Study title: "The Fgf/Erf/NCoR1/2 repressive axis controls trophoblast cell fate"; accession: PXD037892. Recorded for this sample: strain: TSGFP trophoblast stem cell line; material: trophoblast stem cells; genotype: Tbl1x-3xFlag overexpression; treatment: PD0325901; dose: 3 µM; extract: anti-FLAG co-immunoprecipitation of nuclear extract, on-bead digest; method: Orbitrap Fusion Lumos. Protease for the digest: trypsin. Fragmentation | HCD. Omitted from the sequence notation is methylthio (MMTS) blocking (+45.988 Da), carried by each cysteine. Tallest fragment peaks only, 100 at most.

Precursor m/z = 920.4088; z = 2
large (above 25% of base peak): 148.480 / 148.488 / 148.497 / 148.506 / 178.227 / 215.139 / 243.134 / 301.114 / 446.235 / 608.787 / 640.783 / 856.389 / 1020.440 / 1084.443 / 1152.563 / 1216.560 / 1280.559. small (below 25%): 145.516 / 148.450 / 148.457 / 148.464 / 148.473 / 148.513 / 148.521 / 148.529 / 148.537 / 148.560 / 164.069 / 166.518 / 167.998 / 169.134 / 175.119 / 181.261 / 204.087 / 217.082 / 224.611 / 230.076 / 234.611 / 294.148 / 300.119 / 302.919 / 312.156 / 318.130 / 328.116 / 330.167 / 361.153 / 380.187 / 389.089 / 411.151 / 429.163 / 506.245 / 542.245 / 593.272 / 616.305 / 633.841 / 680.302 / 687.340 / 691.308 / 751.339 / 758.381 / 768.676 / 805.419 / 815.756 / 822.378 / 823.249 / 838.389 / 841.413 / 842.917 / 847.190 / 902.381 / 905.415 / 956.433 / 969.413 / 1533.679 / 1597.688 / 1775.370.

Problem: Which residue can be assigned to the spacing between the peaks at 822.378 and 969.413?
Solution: That is a gap of 147.035, so it matches methionine (M) with oxidation (residue mass 147.035).

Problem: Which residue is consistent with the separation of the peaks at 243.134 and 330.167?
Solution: Subtraction gives 87.033, which matches the residue mass of serine (S) (87.032).

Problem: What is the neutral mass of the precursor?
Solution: (m/z − 1.00728) × 2 = 1838.803 Da.

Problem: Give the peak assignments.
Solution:
* 175.119 = y1
* 446.235 = y4
* 593.272 = y5
* 680.302 = y6
* 751.339 = y7
* 822.378 = y8
* 969.413 = y9
* 1084.443 = y10
* 1280.559 = y12
* 640.783 = y12^2
* 691.308 = y13^2
* 1597.688 = y15
* 243.134 = b2
* 330.167 = b3
* 616.305 = y6-CH4SO
* 687.340 = y7-CH4SO
* 758.381 = y8-CH4SO
* 905.415 = y9-CH4SO
* 1020.440 = y10-CH4SO
* 1216.560 = y12-CH4SO
* 608.787 = y12-CH4SO^2
* 1533.679 = y15-CH4SO
* 312.156 = b3-H2O
* 542.245 = b5-H2O
* 215.139 = a2
* 300.119 = int SET-H2O
* 318.130 = int SET

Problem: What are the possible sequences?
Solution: IESETPVDM(ox)AASM(ox)PSSR (99%)

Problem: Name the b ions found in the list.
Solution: b2 and b3.

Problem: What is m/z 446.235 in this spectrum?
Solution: The ion y4 accounts for m/z 446.235: the last 4 residues (PSSR), charge 1+.

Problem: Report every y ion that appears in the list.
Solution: y1, y4, y5, y6, y7, y8, y9, y10, y12, y13 and y15.